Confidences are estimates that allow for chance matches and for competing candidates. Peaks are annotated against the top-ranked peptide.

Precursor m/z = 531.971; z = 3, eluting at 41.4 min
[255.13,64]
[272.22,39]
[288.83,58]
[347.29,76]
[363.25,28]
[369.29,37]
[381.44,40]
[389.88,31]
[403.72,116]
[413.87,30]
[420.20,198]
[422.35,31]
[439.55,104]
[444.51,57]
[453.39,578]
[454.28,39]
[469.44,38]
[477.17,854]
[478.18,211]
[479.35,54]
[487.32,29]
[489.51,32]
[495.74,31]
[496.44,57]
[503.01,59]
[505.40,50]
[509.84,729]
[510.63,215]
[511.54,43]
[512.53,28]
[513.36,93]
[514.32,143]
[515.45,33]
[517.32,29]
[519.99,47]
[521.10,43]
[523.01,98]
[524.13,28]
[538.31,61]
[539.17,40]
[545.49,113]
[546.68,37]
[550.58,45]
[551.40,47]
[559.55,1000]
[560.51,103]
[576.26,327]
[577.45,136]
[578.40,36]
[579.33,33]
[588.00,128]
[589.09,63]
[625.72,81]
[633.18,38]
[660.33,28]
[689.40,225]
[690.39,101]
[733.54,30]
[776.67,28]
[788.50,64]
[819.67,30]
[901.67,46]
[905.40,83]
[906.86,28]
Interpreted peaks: y3 (363.25), b7++ (403.72), y4 (420.20), b8++ (453.39), y5 (477.17), y5 isotope (478.18), b9++ (509.84), b10++ (559.55), y6 (576.26), b11++ (588.00), y7 (689.40), y7 isotope (690.39), y14++ (733.54), b8 (905.40)
Top candidate: KAQIHDLVLVGGSTR 0.99
Modified residues: none
Calculated mass: 1592.8998 Da
Cleavages seen: 7 of 14
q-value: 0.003
From protein: Heat shock 70 kDa protein 1A (HSPA1A, P0DMV8)
Location: 328-342
Species: Homo sapiens
Observed mass: 1592.891 Da

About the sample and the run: The biological material was derived from Homo sapiens. Protease for the digest: trypsin. Mass spectrometer: LTQ Orbitrap Velos. Fragmentation method: CID. MS2 resolution: low (0.5 m/z tolerance).